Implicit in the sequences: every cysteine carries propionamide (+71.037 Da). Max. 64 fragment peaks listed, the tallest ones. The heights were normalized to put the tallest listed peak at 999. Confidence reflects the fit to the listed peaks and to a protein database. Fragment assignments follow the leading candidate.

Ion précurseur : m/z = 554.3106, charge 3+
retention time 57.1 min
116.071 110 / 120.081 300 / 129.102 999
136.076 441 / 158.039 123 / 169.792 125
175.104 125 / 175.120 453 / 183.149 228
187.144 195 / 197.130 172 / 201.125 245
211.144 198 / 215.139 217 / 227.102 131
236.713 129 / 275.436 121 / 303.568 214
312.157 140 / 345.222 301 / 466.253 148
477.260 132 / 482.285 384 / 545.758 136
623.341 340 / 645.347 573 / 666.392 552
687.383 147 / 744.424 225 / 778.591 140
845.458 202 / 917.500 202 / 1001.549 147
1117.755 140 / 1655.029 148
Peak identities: y1 (175.12), y3 (345.22), y4 (482.29), y5 (645.35), y6 (744.42), y7 (845.46), y9 (1001.55), y11++ (623.34), y12++ (687.38), b9 (917.50), internal SL (201.13), imm. F (120.08), imm. Y (136.08)
Likeliest peptide: SSLKPFGVTVYHGLR (99%)
Precursor error: +0.2 ppm
Intensity explained: 46%
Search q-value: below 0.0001
From protein: Low-density lipoprotein receptor-related protein 2 (LRP2, F1N6H1)
Location: 642-656
Organism: Bos taurus
Precursor neutral mass: 1659.910 Da
Stretches of unproven order: S1-L3, P5-F6, G7-V8, G13-L14

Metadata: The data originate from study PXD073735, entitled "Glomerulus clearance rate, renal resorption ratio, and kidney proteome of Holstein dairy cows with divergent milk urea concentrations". This sample is of Bos taurus origin. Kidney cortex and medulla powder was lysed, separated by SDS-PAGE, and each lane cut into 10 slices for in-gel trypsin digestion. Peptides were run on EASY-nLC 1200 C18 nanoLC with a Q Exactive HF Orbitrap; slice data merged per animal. Recorded for this sample: strain: German Holstein; material: kidney cortex and medulla; medium: total mixed ration, 15% crude protein. Protease: trypsin. The instrument was Q Exactive HF.